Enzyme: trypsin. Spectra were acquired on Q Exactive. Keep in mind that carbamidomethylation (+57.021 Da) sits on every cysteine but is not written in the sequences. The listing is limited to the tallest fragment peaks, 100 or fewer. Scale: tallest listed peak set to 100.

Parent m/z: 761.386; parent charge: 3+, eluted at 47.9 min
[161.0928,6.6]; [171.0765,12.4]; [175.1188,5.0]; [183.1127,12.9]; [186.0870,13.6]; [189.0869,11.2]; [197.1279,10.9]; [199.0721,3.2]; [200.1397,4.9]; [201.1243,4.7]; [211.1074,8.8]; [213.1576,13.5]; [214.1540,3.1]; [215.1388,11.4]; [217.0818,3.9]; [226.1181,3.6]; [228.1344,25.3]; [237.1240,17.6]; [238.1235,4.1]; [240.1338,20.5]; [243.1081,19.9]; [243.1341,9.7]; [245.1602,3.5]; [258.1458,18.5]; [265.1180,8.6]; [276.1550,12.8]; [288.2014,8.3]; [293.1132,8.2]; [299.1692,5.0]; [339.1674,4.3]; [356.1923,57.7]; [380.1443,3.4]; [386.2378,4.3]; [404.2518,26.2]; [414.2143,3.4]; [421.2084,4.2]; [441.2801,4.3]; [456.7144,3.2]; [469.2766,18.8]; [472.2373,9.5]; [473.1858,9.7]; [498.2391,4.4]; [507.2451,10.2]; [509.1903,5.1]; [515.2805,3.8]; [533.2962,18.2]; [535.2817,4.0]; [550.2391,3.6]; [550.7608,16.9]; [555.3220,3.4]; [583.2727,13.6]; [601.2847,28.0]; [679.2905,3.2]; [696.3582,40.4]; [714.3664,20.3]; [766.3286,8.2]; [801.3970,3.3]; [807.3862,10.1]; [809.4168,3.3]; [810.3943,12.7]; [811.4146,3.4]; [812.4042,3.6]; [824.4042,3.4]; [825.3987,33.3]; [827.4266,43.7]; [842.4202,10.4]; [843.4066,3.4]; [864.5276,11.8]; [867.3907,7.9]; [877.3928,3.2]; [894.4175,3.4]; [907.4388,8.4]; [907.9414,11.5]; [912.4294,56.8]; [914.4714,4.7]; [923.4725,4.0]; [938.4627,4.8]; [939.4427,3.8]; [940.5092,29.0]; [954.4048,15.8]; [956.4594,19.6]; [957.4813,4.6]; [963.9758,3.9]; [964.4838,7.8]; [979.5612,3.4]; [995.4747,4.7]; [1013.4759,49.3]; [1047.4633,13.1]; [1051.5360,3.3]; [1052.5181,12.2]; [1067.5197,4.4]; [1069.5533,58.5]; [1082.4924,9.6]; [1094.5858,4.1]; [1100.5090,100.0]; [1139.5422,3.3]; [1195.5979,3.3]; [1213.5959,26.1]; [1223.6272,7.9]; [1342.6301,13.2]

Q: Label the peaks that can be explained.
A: 161.0928 (internal ST-CO) | 171.0765 (internal ST-H2O) | 183.1127 (internal IS-H2O) | 189.0869 (internal ST) | 199.0721 (internal SE-H2O) | 200.1397 (a2) | 201.1243 (internal IS) | 211.1074 (b2-NH3) | 215.1388 (internal IE-CO) | 217.0818 (internal SE) | 228.1344 (b2) | 243.1081 (internal NQ) | 243.1341 (internal IE) | 258.1458 (y2-H2O) | 265.1180 (internal EY-CO) | 276.1550 (y2) | 293.1132 (internal EY) | 339.1674 (b3-NH3) | 356.1923 (b3) | 380.1443 (internal SEY) | 386.2378 (y3-H2O) | 404.2518 (y3) | 414.2143 (b7²⁺) | 421.2084 (internal YEK) | 441.2801 (a4) | 456.7144 (y7²⁺) | 469.2766 (b4) | 472.2373 (internal IKDD) | 473.1858 (internal DDIE) | 498.2391 (y8-H2O²⁺) | 507.2451 (y8²⁺) | 509.1903 (internal SEYE) | 515.2805 (y4-H2O) | 533.2962 (y4) | 535.2817 (b9²⁺) | 550.7608 (y9²⁺) | 696.3582 (y5) | 807.3862 (y6-H2O) | 809.4168 (b7-H2O) | 810.3943 (b7-NH3) | 825.3987 (y6) | 827.4266 (b7) | 894.4175 (y7-H2O) | 907.4388 (y15²⁺) | 907.9414 (y15²⁺ 13C) | 912.4294 (y7) | 923.4725 (b8-NH3) | 940.5092 (b8) | 963.9758 (y16²⁺) | 964.4838 (y16²⁺ 13C) | 995.4747 (y8-H2O) | 1013.4759 (y8) | 1051.5360 (b9-H2O) | 1052.5181 (b9-NH3) | 1069.5533 (b9) | 1082.4924 (y9-H2O) | 1100.5090 (y9) | 1195.5979 (y10-H2O) | 1213.5959 (y10) | 1342.6301 (y11)

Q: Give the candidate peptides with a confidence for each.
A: INQIKDDIEISTSEYEKEK (near certain, 99%)

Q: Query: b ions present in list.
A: b2, b3, b4, b7, b8 and b9.

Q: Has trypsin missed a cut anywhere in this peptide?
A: Cleavage did not occur after K5 and K17; the total is 2.